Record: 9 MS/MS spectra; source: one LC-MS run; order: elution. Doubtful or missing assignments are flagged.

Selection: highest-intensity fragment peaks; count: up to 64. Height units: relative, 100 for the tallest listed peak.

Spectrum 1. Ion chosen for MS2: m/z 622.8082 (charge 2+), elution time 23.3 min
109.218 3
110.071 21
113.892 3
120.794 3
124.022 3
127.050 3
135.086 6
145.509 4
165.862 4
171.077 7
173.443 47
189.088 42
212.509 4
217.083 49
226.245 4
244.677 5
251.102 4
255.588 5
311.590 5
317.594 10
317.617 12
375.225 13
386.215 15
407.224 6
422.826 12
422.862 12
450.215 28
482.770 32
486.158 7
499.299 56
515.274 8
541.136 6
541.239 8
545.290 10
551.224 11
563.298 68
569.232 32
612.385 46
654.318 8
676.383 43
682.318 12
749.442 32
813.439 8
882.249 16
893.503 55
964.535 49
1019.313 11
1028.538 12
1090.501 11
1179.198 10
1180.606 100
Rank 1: no reliable match

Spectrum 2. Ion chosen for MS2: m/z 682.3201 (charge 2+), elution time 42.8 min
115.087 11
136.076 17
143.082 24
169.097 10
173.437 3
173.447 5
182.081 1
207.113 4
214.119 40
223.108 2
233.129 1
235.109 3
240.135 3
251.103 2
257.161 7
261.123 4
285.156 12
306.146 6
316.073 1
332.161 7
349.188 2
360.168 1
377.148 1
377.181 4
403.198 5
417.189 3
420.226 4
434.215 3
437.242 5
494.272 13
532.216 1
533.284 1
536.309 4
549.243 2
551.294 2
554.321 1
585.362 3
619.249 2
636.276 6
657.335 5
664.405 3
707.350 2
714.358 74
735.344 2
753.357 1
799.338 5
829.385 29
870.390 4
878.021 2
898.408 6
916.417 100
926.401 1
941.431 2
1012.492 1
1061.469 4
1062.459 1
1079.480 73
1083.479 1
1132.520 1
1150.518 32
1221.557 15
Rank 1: AAAAYSDGYGRVY
Confidence: 99%
Competing matches: none
From protein: RNA binding protein fox-1 homolog 2 (RBFOX2, O43251)
Location: 345-357
Stretches of unproven order: G10-R11
Fragment assignments: y1 182.08, y4 494.27, y5 657.34, y6 714.36, y7 829.39, y8 916.42, y9 1079.48, y10 1150.52, y11 1221.56, b2 143.08, b3 214.12, b4 285.16, b11 1083.48, y3-NH3 420.23, y8-H2O 898.41, y9-H2O 1061.47, y9-NH3 1062.46, a2 115.09, a4 257.16, internal AY-CO 207.11, internal YS-CO 223.11, internal AY 235.11, internal YS 251.10, internal AAY 306.15, internal AAAY 377.18, internal GYGR 434.22, Y immonium 136.08

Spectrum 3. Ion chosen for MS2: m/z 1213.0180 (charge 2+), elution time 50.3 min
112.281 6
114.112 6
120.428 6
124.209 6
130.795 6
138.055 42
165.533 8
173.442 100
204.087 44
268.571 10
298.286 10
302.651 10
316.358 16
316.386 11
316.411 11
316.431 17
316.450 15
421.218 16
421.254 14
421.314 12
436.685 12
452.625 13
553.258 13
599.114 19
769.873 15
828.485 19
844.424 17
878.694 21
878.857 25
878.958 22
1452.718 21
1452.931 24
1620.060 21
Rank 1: none found

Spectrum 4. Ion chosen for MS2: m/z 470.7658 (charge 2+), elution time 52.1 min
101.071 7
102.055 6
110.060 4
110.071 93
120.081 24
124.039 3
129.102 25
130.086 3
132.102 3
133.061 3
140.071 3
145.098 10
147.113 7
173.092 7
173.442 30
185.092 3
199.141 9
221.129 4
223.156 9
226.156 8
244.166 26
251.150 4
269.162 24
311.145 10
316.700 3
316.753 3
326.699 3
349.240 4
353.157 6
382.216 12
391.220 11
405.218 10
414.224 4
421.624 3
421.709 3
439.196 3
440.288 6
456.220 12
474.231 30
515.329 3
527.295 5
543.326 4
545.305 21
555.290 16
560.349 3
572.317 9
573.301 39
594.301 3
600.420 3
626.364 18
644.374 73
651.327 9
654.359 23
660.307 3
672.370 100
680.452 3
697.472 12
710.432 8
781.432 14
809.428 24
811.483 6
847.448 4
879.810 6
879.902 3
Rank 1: ETSRVVHI
Confidence: 95%
Competing matches: none
From protein: Matrin-3 (MATR3, P43243)
Location: 395-402
Stretches of unproven order: S3-R4
Fragment assignments: y1 132.10, y2 269.16, y6 710.43, y7 811.48, b4 474.23, b5 573.30, b6 672.37, b7 809.43, b7++ 405.22, y2-H2O 251.15, b4-H2O 456.22, b5-H2O 555.29, b6-H2O 654.36, a1 102.06, a5 545.31, a6 644.37, a7 781.43, H immonium 110.07

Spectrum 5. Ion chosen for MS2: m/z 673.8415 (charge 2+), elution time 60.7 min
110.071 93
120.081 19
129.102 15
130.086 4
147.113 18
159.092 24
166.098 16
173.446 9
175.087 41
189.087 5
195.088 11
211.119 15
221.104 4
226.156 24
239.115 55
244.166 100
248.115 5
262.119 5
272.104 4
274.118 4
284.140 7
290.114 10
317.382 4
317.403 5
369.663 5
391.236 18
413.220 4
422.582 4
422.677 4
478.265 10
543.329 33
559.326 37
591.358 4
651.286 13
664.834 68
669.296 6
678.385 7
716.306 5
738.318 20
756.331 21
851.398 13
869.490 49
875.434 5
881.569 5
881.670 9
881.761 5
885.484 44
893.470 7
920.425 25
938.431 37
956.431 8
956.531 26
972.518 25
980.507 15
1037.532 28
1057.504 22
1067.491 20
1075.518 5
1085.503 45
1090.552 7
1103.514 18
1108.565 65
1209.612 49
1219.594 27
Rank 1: HTAGSSQSLSFPK
Confidence: 99%
Competing matches: none
From protein: BLOC-2 complex member HPS5 (HPS5, Q9UPZ3)
Location: 282-294
Stretches of unproven order: S6-Q7
Fragment assignments: y1 147.11, y2 244.17, y3 391.24, y4 478.27, y5 591.36, y6 678.39, y8 893.47, y9 980.51, y10 1037.53, y11 1108.57, y12 1209.61, b2 239.12, b7 669.30, b8 756.33, b11 1103.51, y1-H2O 129.10, y1-NH3 130.09, y2-H2O 226.16, y11-H2O 1090.55, b2-H2O 221.10, b6-H2O++ 262.12, b7-H2O 651.29, b8-H2O 738.32, b8-H2O++ 369.66, b9-H2O 851.40, b10-H2O 938.43, b11-H2O 1085.50, a2 211.12, a11 1075.52, prec-H2O++ 664.83, H immonium 110.07, F immonium 120.08

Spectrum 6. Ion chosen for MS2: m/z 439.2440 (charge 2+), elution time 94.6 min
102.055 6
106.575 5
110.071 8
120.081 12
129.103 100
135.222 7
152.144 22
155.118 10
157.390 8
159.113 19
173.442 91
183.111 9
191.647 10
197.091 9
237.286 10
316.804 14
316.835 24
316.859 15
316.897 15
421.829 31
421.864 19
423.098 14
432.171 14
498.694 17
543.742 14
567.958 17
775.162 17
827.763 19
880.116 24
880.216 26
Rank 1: unidentified

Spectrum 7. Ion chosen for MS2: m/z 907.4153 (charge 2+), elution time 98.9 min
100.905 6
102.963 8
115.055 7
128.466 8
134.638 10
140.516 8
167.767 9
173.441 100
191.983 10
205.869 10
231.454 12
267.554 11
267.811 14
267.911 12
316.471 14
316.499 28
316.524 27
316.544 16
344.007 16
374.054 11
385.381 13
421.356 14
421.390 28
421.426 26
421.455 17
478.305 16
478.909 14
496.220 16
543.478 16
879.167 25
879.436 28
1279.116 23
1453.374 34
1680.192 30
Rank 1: no peptide assigned

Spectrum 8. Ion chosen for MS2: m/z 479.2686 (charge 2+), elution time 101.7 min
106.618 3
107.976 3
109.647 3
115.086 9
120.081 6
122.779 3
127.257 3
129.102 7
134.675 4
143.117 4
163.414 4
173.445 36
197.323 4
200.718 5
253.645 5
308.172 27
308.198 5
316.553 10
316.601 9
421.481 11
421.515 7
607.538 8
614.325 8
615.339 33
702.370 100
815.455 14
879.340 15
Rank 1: unassigned

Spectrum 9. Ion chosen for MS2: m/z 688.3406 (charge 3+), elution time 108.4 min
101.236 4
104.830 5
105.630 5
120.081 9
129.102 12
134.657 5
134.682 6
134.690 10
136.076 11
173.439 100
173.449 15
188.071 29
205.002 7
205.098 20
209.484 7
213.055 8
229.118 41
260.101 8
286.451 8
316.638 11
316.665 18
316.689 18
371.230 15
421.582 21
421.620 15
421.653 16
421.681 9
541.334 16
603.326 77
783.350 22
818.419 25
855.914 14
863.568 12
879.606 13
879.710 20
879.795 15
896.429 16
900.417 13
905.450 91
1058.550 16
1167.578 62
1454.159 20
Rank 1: no reliable match

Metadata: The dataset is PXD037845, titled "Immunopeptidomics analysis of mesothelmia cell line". Species: Homo sapiens. The peptides under study were measured in the absence of a protease digestion step. The experiment used Orbitrap Fusion as its mass spectrometer.